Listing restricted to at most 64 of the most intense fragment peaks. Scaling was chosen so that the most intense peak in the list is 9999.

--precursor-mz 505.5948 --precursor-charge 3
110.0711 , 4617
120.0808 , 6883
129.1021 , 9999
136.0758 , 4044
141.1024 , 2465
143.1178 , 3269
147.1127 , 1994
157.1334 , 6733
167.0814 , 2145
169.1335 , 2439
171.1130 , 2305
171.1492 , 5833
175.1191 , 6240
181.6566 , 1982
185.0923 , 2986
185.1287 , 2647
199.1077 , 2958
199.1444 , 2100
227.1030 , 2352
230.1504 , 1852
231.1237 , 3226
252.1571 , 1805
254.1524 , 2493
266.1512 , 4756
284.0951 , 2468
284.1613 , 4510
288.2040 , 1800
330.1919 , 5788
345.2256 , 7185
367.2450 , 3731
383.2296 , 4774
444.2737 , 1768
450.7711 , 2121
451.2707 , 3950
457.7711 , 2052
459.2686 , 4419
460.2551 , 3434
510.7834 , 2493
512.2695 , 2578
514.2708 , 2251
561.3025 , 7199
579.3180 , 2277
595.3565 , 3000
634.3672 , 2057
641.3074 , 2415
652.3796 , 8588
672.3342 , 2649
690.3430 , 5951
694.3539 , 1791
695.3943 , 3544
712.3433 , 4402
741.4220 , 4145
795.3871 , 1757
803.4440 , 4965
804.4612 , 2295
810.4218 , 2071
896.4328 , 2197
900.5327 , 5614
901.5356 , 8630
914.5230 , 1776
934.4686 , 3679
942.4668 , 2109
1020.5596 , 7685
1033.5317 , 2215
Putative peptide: VALSALTM[Oxidation]AEW[Trp->Kynurenin]FR
Probability: 40%
Close rivals: none in contention
Measured neutral mass: 1513.763 Da
Peak assignments: 175.1191 y1 +R, 512.2695 y3 +W[Trp->Kynurenin]F, 641.3074 y4 +E, 712.3433 y5 +A, 171.1130 b2 +VA, 803.4440 b8, 795.3871 y6-CH4SO, 896.4328 y7-CH4SO, 143.1178 a2, 120.0808 immonium F

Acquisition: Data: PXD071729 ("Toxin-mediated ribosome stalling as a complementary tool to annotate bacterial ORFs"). This one is from Mycobacterium tuberculosis H37Rv. Proteins were subjected to digestion with trypsin. The spectra were recorded on Orbitrap Eclipse.